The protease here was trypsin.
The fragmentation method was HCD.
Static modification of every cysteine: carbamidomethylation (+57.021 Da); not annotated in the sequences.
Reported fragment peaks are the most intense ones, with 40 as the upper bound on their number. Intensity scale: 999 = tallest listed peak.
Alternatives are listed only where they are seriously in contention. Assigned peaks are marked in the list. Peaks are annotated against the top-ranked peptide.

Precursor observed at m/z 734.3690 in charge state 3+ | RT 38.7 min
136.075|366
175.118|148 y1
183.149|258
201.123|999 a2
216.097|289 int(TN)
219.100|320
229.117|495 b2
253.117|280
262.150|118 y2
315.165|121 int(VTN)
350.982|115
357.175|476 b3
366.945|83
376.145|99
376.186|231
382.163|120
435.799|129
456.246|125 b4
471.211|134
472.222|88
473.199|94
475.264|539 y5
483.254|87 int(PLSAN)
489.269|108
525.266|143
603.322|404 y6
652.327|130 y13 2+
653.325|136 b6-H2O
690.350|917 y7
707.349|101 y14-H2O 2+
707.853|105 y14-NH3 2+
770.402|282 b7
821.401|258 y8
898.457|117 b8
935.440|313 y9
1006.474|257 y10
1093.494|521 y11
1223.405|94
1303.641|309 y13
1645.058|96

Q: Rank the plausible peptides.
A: DLQVTNVQPLSANMSQGGVSR 99%

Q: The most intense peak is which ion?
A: Ion a2 is the peak at m/z 201.123: the first 2 residues (DL), charge 1+, minus CO.

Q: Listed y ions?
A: y1, y2, y5, y6, y7, y8, y9, y10, y11 and y13.

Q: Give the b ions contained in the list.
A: b2, b3, b4, b7 and b8.